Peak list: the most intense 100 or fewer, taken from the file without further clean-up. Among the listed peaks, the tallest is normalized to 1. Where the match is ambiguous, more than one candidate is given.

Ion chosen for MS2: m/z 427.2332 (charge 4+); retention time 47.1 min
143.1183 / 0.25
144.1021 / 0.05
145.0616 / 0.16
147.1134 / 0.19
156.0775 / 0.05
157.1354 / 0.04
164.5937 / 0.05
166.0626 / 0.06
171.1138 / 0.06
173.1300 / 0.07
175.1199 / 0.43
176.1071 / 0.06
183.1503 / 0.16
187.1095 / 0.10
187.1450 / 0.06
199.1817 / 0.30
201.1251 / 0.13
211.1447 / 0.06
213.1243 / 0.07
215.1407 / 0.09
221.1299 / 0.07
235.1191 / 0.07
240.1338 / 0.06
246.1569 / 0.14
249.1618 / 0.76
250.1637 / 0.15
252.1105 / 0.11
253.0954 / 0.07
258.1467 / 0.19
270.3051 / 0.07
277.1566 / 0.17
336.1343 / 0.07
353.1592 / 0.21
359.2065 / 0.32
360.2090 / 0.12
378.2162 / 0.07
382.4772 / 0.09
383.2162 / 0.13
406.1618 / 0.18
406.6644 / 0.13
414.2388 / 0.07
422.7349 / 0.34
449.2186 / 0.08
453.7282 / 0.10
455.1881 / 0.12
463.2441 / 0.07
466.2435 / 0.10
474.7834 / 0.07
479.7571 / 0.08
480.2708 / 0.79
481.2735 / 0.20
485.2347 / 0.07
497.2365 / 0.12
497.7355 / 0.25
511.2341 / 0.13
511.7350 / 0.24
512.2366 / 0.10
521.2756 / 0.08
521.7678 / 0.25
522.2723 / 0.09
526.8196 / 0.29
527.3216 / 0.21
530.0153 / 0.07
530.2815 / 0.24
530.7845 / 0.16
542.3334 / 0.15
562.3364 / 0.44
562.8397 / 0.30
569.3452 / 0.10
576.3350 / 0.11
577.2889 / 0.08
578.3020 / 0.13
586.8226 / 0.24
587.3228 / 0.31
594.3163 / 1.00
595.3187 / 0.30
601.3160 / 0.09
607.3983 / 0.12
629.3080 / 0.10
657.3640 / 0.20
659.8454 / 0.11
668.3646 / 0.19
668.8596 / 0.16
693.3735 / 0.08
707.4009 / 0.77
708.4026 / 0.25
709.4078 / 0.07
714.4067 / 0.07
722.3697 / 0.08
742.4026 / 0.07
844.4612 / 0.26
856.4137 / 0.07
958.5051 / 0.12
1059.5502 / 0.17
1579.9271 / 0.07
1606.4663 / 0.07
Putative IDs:
#1 SGLIYLTNHINPHAR (99%)
Monoisotopic mass: 1704.9060 Da
Mass error: -1.3 ppm
Bond coverage: 13 of 14
Fragment assignments:
143.1183	internal-GL-CO
145.0616	b2
171.1138	internal-GL
175.1199	y1
187.1450	internal-LT-CO
215.1407	internal-LT
235.1191	internal-PH
240.1338	b3-H2O
246.1569	y2
249.1618	internal-IY-CO
250.1637	internal-IY-CO+i
252.1105	internal-NH
258.1467	b3
277.1566	internal-IY
353.1592	internal-TNH
383.2162	y3
422.7349	y7(2+)
463.2441	y4-NH3
466.2435	internal-LTNH
479.7571	y8(2+)
480.2708	y4
481.2735	y4+i
521.2756	y9-H2O(2+)
521.7678	y9-NH3(2+)
522.2723	y9-NH3(2+)+i
530.2815	y9(2+)
530.7845	y9(2+)+i
577.2889	y5-NH3
578.3020	y10-NH3(2+)
586.8226	y10(2+)
587.3228	y10(2+)+i
594.3163	y5
595.3187	y5+i
659.8454	y11-NH3(2+)
668.3646	y11(2+)
707.4009	y6
708.4026	y6+i
709.4078	y6+2i
722.3697	b13-NH3(2+)
844.4612	y7
958.5051	y8
1059.5502	y9

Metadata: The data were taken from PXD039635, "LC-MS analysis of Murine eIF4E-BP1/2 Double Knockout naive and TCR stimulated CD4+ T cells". Material from Mus musculus was analysed. Sample conditions: material: CD4+ T cells. Digestion enzyme: trypsin. These spectra were measured on Orbitrap Fusion.